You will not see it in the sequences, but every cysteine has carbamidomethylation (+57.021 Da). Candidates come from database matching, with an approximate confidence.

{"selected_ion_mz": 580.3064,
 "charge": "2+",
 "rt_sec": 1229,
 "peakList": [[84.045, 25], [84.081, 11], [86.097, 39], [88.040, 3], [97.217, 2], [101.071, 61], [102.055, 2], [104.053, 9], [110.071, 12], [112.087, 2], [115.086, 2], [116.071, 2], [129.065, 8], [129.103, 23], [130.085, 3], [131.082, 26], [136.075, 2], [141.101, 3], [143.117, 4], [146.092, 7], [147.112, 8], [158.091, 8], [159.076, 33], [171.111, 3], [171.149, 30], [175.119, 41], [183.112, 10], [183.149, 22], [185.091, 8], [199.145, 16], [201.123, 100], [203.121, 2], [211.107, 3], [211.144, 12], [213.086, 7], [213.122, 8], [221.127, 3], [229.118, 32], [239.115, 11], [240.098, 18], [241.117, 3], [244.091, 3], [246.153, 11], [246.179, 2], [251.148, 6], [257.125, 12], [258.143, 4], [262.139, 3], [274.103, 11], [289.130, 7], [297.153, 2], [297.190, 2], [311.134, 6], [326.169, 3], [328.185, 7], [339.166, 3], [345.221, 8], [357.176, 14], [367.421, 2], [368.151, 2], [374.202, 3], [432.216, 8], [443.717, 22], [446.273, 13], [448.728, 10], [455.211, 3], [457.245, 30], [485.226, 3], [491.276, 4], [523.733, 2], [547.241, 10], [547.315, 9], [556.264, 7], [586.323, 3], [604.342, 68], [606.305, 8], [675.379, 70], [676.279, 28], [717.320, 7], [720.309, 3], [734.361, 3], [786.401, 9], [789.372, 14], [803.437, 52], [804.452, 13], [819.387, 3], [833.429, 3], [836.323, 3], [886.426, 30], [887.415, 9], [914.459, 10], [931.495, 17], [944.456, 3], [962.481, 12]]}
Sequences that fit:
1. DLQQAGTTVAR (0.99)
Elemental formula: C47H82N16O18
Monoisotopic mass: 1158.5993 Da
Mass error: -0.9 ppm
Matched intensity: 59%
Protein's organism: Myxococcus xanthus
Observed mass: 1158.598 Da
Fragment assignments: {"84.045": "immonium Q-NH3", "86.097": "immonium L/I", "88.040": "a_1", "101.071": "immonium Q", "112.087": "immonium R-NH3", "129.065": "int AG", "131.082": "int GT-CO", "143.117": "int VA-CO", "158.091": "y_1-NH3", "159.076": "int GT", "171.111": "int VA", "175.119": "y_1", "201.123": "a_2", "211.107": "b_2-H2O", "229.118": "b_2", "246.153": "y_2", "257.125": "int QQ", "339.166": "b_3-H2O", "345.221": "y_3", "357.176": "b_3", "446.273": "y_4", "457.245": "y_9-H2O^2", "547.315": "y_5", "556.264": "b_5", "586.323": "y_6-H2O", "604.342": "y_6", "675.379": "y_7", "786.401": "y_8-NH3", "803.437": "y_8", "914.459": "b_9", "931.495": "y_9"}

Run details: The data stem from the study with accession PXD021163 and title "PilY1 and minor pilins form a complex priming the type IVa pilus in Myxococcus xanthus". The sample analysed here came from Myxococcus xanthus DK 1622. Sample details: strain: DK1622 derivative. enzyme=trypsin. Data acquired on Q Exactive.